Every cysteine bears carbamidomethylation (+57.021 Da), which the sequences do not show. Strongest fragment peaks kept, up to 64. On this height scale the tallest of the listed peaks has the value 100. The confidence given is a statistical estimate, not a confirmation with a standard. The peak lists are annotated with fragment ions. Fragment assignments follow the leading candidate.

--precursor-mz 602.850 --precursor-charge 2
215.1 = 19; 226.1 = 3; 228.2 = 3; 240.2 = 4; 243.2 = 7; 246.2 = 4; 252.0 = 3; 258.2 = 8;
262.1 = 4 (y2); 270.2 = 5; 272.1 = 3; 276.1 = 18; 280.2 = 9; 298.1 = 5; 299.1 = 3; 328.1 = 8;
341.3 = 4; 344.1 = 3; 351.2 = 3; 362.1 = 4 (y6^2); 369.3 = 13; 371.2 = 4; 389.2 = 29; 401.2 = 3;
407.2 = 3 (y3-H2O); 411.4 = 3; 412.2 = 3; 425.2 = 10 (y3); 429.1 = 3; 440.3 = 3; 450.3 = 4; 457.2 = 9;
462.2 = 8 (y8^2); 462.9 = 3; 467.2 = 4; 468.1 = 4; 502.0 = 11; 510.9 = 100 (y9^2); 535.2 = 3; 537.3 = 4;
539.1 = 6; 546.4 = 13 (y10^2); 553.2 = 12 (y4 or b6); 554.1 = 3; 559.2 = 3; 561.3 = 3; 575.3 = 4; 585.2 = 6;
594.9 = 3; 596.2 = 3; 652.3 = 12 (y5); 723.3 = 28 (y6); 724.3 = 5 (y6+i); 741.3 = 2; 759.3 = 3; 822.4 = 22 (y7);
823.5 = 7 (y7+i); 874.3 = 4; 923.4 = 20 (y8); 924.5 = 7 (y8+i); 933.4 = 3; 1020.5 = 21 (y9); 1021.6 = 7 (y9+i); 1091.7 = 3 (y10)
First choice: IAPTVAVKYDK
Match confidence: 99%
PTMs: none; Chemical formula: C56H93N13O16; Theoretical neutral mass: 1203.6863 Da; Intensity explained: 53%; Bonds covered: 8 of 10; Taxon: Bacillus subtilis; Measured neutral mass: 1203.685 Da

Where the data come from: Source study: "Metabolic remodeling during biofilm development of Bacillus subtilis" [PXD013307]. Derived from Bacillus subtilis subsp. subtilis NCIB 3610 = ATCC 6051 = DSM 10. Experimental condition: strain: NCIB 3610; material: pellicle biofilm cells; time: 32 h. Proteolysis was carried out with trypsin. MS/MS fragmentation: HCD. The fragment scans are low resolution (about ±0.5 m/z).